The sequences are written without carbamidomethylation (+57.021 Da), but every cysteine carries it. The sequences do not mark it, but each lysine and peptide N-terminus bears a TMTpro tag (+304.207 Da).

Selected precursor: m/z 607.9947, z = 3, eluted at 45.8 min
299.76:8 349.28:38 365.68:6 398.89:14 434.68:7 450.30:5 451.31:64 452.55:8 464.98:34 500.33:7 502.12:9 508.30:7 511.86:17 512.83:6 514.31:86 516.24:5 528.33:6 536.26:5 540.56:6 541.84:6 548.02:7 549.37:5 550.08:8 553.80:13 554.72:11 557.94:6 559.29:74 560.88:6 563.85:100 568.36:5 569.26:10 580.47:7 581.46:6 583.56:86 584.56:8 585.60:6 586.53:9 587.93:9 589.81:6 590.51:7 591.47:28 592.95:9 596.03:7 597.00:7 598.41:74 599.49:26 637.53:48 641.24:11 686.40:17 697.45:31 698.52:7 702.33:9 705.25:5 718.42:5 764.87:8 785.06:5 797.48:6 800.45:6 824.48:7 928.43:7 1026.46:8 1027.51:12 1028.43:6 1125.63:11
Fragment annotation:
- 299.76: y2^2+
- 349.28: y3^2+
- 398.89: y4^2+
- 451.31: y1
- 464.98: b6-H3PO4^2+
- 511.86: y6^2+
- 569.26: y7^2+
- 580.47: y2-H2O
- 598.41: y2
- 599.49: y2 13C
- 637.53: b9-H3PO4^2+
- 686.40: b3
- 697.45: y3
- 698.52: y3 13C
- 800.45: b4
- 1026.46: b6
- 1125.63: b7
Peptide matches:
* T[+79.9663]ISNPEVVM[+15.9949]K (confidence 0.70)
* TIS[+79.9663]NPEVVM[+15.9949]K (confidence 0.30)
The site of the modification is ambiguous.
Source protein: Afadin (Afdn, Q9QZQ1)
Position in protein: 214-223
Neutral mass: 1820.962 Da

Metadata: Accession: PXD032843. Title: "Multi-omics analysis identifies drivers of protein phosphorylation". The sample material stems from Mus musculus. Sample conditions: strain: Collaborative Cross strains (mixed in multiplex); material: kidney; treatment: fasted 6 hours; extract: Fe-NTA phosphopeptide enrichment; multiplexed samples: male and female mice of 58 Collaborative Cross strains plus pooled reference. For digestion, trypsin was used. Tandem mass spectra were obtained by CID. Fragment tolerance: 0.5 m/z.